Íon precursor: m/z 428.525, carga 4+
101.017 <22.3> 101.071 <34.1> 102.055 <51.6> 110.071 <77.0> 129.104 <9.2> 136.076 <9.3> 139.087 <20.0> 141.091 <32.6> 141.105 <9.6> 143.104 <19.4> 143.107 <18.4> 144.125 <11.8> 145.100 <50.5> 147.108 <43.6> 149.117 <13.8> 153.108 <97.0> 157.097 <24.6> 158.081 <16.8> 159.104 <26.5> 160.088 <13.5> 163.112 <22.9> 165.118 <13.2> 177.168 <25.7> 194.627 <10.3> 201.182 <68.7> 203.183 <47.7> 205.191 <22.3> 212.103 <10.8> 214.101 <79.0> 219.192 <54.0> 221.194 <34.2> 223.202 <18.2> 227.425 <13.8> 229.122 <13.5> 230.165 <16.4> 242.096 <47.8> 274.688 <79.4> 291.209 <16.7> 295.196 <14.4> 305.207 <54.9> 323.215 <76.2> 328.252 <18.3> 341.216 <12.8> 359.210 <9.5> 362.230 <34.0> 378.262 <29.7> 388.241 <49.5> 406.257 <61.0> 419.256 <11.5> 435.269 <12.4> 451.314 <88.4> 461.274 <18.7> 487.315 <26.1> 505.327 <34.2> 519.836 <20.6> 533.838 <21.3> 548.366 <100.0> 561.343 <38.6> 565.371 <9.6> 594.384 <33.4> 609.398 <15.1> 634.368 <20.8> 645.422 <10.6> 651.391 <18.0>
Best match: [+304.2054]-TVEK[+304.2054]PPK[+304.2054]
How sure: 0.99
Mods: an iTRAQ 8-plex tag on the N-terminus, an iTRAQ 8-plex tag on K4 and an iTRAQ 8-plex tag on K7
Residues the ladder does not order: none
Peak labels: 548.366 = y2; 451.314 = y1; 274.688 = y2++; 323.215 = y3++; 406.257 = b1; 102.055 = immonium E; 505.327 = b2; 378.262 = a1; 487.315 = b2-H2O; 533.838 = b4++; 634.368 = b3; 645.422 = y3

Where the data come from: The sample originates from Capra hircus. Sample conditions: strain: Anhui white goat; material: ovary; itraq mix: prepubertal and pubertal ovaries. The protein sample was treated with trypsin for digestion. MS/MS acquired on Q Exactive HF.